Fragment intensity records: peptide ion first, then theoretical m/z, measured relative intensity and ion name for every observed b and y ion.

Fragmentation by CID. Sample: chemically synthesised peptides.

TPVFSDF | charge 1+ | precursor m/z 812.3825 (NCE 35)
BEGIN PEAKS
281.113 10 [y2+]
298.176 22 [b3+]
368.145 4 [y3+]
445.245 41 [b4+]
515.214 30 [y4+]
532.277 24 [b5+]
614.282 6 [y5+]
647.304 100 [b6+]
711.335 12 [y6+]
END PEAKS

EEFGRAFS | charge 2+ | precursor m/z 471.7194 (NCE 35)
BEGIN PEAKS
240.632 6 [y4++]
253.118 22 [y2+]
259.092 9 [b2+]
310.145 2 [b5++]
324.155 5 [y3+]
342.677 39 [y6++]
345.664 2 [b6++]
406.161 5 [b3+]
407.198 5 [y7++]
419.198 23 [b7++]
463.182 100 [b4+]
480.257 5 [y4+]
537.278 23 [y5+]
684.346 17 [y6+]
690.321 5 [b6+]
837.389 3 [b7+]
END PEAKS

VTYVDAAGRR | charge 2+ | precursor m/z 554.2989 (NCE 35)
BEGIN PEAKS
175.119 19 [y1+]
201.123 4 [b2+]
265.662 72 [y5++]
323.175 4 [y6++]
331.220 3 [y2+]
364.187 10 [b3+]
372.709 12 [y7++]
388.242 6 [y3+]
454.241 47 [y8++]
459.279 7 [y4+]
463.255 9 [b4+]
467.243 3 [b9++]
504.765 22 [y9++]
530.316 100 [y5+]
578.282 21 [b5+]
645.343 13 [y6+]
649.319 1 [b6+]
720.356 1 [b7+]
744.411 13 [y7+]
907.474 6 [y8+]
933.479 31 [b9+]
END PEAKS

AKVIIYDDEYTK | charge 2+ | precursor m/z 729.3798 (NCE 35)
BEGIN PEAKS
299.208 12 [b3+]
411.224 5 [y3+]
412.292 21 [b4+]
525.376 30 [b5+]
540.266 16 [y4+]
605.803 67 [b10++]
629.814 5 [y10++]
655.293 21 [y5+]
656.327 7 [b11++]
688.439 16 [b6+]
693.861 23 [y11++]
770.320 30 [y6+]
803.466 12 [b7+]
918.493 16 [b8+]
933.384 100 [y7+]
1046.468 86 [y8+]
1047.536 40 [b9+]
1159.552 77 [y9+]
1210.599 7 [b10+]
1258.620 56 [y10+]
1311.647 5 [b11+]
END PEAKS

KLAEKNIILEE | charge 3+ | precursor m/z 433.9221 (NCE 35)
BEGIN PEAKS
148.060 16 [y1+]
242.186 1 [b2+]
277.103 6 [y2+]
285.684 1 [b5++]
390.187 12 [y3+]
399.248 17 [b7++]
442.266 6 [b4+]
455.790 35 [b8++]
503.271 6 [y4+]
512.332 34 [b9++]
576.853 100 [b10++]
586.332 1 [y10++]
END PEAKS

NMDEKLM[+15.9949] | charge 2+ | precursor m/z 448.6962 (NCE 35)
BEGIN PEAKS
166.053 5 [y1+]
246.091 28 [b2+]
279.137 2 [y2+]
326.155 1 [y5++]
361.118 5 [b3+]
366.173 1 [b6++]
391.675 12 [y6++]
407.232 7 [y3+]
490.160 2 [b4+]
536.275 15 [y4+]
651.302 100 [y5+]
731.339 4 [b6+]
782.342 1 [y6+]
END PEAKS